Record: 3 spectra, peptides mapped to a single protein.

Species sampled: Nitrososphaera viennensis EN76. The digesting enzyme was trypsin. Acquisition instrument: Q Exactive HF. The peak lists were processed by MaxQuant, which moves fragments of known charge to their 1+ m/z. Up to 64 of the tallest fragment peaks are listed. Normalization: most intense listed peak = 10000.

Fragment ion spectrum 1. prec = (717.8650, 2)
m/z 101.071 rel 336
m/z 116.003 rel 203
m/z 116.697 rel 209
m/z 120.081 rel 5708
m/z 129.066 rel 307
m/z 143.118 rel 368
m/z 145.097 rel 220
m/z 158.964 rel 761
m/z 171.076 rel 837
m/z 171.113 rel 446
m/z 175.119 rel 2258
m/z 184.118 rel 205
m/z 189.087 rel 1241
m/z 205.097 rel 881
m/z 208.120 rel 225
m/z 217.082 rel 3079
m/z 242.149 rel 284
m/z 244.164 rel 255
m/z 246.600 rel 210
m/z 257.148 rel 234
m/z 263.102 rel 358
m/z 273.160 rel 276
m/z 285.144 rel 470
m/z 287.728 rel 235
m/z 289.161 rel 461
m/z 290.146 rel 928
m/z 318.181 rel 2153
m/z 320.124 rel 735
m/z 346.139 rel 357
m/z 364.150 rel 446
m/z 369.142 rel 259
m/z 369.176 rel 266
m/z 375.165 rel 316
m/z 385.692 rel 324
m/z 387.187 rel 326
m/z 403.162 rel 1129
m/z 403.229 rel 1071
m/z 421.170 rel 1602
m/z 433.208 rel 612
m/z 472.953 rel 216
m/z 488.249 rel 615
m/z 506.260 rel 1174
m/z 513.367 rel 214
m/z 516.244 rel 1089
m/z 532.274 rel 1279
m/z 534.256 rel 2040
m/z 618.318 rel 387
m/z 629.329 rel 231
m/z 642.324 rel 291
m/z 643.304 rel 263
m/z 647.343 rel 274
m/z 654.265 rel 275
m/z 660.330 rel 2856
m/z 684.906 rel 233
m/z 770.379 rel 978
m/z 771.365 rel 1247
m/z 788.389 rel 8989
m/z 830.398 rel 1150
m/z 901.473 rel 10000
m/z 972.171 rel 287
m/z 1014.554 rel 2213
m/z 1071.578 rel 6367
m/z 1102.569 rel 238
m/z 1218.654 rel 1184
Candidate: TDFGLIQQELDR
Estimated probability: 99%
Explained peaks:
Q immonium 101.071
F immonium 120.081
internal GL-CO 143.118
internal GL 171.113
y1 175.119
a2 189.087
internal FG 205.097
b2 217.082
internal IQ 242.149
internal DF 263.102
y2 290.146
internal FGL 318.181
internal DFG 320.124
b3-H2O 346.139
b3 364.150
y6-H2O²⁺ 385.692
b4-H2O 403.162
y3 403.229
b4 421.170
internal DFGL 433.208
a5 506.260
b5-H2O 516.244
y4 532.274
b5 534.256
b6-H2O 629.329
y5-H2O 642.324
y5-NH3 643.304
b6 647.343
y5 660.330
y6-H2O 770.379
y6-NH3 771.365
y6 788.389
y7 901.473
y8 1014.554
y9 1071.578
y10 1218.654

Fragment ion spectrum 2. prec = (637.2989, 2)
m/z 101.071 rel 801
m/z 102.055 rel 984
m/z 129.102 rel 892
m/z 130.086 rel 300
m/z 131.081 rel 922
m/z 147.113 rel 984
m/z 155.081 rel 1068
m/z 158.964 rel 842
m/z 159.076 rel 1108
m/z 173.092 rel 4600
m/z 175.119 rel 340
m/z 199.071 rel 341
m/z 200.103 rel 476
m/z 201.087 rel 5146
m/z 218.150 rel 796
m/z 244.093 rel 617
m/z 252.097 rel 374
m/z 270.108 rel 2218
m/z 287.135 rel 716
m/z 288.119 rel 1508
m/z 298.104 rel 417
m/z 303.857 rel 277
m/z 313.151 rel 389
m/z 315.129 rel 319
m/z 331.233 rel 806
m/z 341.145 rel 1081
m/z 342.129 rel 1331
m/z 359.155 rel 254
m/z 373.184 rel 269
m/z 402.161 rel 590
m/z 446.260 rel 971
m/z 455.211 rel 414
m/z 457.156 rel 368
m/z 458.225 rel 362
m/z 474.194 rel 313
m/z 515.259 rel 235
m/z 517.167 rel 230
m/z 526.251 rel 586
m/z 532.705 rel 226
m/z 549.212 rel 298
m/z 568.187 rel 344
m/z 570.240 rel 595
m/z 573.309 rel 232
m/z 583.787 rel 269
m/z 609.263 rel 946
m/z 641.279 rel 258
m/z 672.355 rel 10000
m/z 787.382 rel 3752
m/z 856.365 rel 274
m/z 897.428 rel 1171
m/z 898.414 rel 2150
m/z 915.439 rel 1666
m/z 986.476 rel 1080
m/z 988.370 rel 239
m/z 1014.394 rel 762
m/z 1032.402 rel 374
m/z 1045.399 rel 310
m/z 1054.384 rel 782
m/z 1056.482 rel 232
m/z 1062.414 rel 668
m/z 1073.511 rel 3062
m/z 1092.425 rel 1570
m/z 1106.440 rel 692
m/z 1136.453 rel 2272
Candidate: AESAQDPEDLAK
Estimated probability: 99%
Explained peaks:
Q immonium 101.071
E immonium 102.055
y1-H2O 129.102
y1-NH3 130.086
internal SA-CO 131.081
y1 147.113
internal SA 159.076
a2 173.092
internal AQ 200.103
b2 201.087
y2 218.150
internal QD 244.093
b3-H2O 270.108
internal SAQ 287.135
b3 288.119
internal AQD 315.129
y3 331.233
b4-H2O 341.145
internal DPE 342.129
b4 359.155
internal SAQD 402.161
y4 446.260
internal PEDL 455.211
internal DPED 457.156
y8²⁺ 458.225
internal PEDLA 526.251
y6 672.355
y7 787.382
y8-H2O 897.428
y8-NH3 898.414
y8 915.439
y9 986.476
y10-NH3 1056.482
y10 1073.511

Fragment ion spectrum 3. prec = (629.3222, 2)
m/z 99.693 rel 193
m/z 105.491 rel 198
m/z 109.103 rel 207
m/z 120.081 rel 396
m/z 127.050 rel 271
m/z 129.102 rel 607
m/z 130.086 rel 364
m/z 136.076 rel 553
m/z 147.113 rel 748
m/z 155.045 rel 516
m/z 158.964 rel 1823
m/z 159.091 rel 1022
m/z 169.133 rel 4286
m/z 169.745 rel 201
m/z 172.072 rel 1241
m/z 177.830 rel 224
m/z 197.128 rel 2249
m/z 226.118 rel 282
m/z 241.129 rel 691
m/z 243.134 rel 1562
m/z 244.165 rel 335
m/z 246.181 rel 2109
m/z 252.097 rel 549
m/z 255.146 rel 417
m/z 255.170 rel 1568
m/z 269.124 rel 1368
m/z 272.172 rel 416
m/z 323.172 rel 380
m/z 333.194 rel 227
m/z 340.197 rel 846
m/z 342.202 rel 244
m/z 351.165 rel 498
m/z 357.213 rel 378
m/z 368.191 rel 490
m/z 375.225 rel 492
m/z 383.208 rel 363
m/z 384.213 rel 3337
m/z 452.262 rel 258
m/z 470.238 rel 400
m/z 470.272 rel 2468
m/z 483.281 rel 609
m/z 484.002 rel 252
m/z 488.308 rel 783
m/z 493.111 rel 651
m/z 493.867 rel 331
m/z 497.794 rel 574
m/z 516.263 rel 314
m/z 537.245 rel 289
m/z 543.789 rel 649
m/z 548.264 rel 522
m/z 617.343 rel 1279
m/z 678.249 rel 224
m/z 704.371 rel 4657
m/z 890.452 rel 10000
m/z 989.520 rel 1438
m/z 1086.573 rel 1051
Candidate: GNPVWSFPTPR
Estimated probability: 99%
Explained peaks:
F immonium 120.081
b2-NH3 155.045
W immonium 159.091
internal PV-CO 169.133
b2 172.072
internal PV 197.128
a3 241.129
b3-NH3 252.097
y2-NH3 255.146
b3 269.124
y2 272.172
a4 340.197
b4-NH3 351.165
b4 368.191
internal PVW 383.208
y4-H2O 452.262
internal PVWS 470.238
y4 470.272
b5-NH3 537.245
y9²⁺ 543.789
y5 617.343
y6 704.371
y7 890.452
y8 989.520
y9 1086.573

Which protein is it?
Uncharacterized protein (NVIE_022400, A0A060HSR2).

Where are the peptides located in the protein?
AESAQDPEDLAK (44-55), GNPVWSFPTPR (68-78), TDFGLIQQELDR (79-90).

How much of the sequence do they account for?
Covered residues: 35/172 (20%).